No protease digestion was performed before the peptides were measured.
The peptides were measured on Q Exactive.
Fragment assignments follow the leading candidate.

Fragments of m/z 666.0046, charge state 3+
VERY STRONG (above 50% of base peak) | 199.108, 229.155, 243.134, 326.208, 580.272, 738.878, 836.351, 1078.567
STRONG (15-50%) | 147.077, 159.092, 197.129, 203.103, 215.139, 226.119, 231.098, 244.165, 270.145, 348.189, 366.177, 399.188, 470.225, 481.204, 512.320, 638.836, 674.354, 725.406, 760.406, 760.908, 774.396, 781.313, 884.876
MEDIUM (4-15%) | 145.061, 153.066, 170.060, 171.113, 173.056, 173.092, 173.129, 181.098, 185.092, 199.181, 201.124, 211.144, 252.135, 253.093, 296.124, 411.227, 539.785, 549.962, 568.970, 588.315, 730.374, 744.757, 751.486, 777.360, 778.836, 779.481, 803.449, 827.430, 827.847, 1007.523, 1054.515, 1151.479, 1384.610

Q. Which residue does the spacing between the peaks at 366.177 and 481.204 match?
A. The observed gap, 115.027, agrees with the residue mass of aspartate (D), 115.027.

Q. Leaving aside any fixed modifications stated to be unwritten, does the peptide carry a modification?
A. None.

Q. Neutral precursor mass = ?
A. 1994.992 Da, from (m/z − 1.00728) × 3.

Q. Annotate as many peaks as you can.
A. 366.177 -> b3, 481.204 -> b4, 580.272 -> b5, 411.227 -> b7 2+, 1007.523 -> b8, 1078.567 -> b9, 539.785 -> b9 2+, 588.315 -> b10 2+, 638.836 -> b11 2+, 674.354 -> b12 2+, 738.878 -> b13 2+, 774.396 -> b14 2+, 243.134 -> y2-H2O, 803.449 -> b7-H2O, 201.124 -> a2, 252.135 -> int(APT-H2O), 270.145 -> int(APT), 399.188 -> int(PTAE), 470.225 -> int(PTAEA), 159.092 -> immonium W

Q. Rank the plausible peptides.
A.
#1 LDHDVKIWAPTAEASTEL, 99%

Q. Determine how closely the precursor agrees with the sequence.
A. The mass error is -1.5 ppm, as the calculated m/z is 666.0056.

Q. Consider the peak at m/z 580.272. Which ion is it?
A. The peak at m/z 580.272 is b5: the first 5 residues (LDHDV), charge 1+.

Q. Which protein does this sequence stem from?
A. DDB1- and CUL4-associated factor 8 (Dcaf8, Q8N7N5, Mus musculus), residues 492 to 509.